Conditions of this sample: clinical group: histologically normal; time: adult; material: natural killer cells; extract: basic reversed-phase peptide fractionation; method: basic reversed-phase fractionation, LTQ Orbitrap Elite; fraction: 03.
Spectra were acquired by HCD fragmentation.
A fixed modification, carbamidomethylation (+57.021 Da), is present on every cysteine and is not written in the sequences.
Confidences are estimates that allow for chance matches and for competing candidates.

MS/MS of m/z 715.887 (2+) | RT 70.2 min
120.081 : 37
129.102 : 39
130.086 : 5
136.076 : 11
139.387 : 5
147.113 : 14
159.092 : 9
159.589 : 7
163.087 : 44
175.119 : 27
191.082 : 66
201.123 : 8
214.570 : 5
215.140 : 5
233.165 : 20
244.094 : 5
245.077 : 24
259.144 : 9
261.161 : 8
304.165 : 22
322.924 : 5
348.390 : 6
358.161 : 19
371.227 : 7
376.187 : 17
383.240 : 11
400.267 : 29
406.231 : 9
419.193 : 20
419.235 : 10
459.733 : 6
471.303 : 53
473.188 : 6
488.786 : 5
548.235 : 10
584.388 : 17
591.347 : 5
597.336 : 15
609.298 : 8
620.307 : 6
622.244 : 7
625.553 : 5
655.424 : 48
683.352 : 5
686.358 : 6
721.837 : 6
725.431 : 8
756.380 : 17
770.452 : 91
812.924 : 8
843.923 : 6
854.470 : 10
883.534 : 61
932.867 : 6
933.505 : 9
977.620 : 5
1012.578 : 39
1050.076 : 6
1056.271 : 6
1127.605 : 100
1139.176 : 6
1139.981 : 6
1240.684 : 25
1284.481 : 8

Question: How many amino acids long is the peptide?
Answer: 12 residues in total.

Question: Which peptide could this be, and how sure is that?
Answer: (carb)-FIDELDAIAPKR
How sure: 0.99

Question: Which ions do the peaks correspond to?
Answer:
175.119	y1
400.267	y3
471.303	y4
584.388	y5
655.424	y6
770.452	y7
883.534	y8
1012.578	y9
1127.605	y10
1240.684	y11
191.082	b1
304.165	b2
419.193	b3
548.235	b4
383.240	y3-NH3
163.087	a1
245.077	int DE
358.161	int IDE
473.188	int DELD
120.081	immonium F

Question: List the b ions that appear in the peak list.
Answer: b1, b2, b3 and b4.

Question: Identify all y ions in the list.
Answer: y1, y3, y4, y5, y6, y7, y8, y9, y10 and y11.